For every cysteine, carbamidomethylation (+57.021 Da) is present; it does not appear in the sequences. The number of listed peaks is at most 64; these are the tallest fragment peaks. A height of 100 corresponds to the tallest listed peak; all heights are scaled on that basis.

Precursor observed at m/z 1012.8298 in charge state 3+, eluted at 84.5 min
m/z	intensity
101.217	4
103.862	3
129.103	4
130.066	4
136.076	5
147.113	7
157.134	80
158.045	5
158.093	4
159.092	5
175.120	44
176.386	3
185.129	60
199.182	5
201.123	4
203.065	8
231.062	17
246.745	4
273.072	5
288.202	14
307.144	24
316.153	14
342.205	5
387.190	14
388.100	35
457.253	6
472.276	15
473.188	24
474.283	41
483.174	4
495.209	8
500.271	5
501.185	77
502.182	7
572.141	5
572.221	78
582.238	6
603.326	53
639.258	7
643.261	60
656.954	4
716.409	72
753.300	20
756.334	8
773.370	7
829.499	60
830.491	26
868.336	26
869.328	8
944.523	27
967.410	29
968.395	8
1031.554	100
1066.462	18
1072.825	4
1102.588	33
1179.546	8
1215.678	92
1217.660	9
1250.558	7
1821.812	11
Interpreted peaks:
- 136.076: immonium Y
- 157.134: int. LA-CO
- 158.093: y1-NH3
- 159.092: immonium W
- 175.120: y1
- 185.129: int. LA
- 203.065: int. SD
- 288.202: y2
- 316.153: int. SDL
- 342.205: int. DLL
- 387.190: int. LASD
- 457.253: y3-NH3
- 474.283: y3
- 603.326: y4
- 716.409: y5
- 829.499: y6
- 944.523: y7
- 1031.554: y8
- 1102.588: y9
- 1215.678: y10
- 1821.812: b15
Match: AVNQENEQLMEDYEKLASDLLEWIR, fairly high
Elemental formula: C132H206N34O46S
Theoretical neutral mass: 3035.4546 Da
Explained intensity: 55%
Backbone bonds with an ion: 10 of 24
Protein match: Alpha-actinin-1 (ACTN1, P12814)
Location: 267-291
Observed mass: 3035.468 Da

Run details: Source species: Homo sapiens. Conditions of this sample: strain: SW480; material: colon carcinoma cells; treatment: KP1537; extract: cytoplasmic fraction; method: shotgun LC-MS/MS, Q Exactive. Dissociation method: HCD.